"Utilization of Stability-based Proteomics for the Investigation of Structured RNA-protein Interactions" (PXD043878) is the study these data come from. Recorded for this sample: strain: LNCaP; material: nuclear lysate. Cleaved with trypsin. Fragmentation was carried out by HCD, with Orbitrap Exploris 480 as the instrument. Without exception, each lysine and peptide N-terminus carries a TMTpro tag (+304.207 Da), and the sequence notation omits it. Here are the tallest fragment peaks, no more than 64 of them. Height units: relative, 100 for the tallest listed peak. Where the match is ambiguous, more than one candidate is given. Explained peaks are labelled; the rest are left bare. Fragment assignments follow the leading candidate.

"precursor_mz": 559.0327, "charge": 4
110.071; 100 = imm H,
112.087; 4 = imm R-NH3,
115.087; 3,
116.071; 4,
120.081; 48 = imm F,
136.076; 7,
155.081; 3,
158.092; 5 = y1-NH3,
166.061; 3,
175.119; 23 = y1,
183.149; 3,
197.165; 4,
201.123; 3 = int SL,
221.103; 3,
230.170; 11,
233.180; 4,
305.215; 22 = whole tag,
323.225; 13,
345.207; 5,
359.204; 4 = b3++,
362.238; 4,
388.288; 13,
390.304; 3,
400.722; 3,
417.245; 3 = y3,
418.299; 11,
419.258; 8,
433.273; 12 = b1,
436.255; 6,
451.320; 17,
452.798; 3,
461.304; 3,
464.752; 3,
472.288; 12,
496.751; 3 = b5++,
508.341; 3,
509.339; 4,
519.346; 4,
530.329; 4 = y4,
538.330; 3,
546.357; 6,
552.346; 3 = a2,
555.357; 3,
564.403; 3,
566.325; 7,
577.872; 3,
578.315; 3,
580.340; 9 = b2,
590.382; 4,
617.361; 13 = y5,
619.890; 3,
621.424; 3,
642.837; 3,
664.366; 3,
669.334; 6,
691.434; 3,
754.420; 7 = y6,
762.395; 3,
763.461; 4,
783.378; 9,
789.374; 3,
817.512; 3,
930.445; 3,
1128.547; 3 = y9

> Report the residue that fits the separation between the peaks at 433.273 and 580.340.
The two peaks differ by 147.067; this matches phenylalanine (F), residue mass 147.068.

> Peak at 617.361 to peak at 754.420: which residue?
The gap is 137.059, which matches histidine (H), residue mass 137.059.

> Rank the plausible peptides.
QFHM[+15.9949]QLNEMHSLLER (98%)

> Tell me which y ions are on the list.
y1, y3, y4, y5, y6 and y9.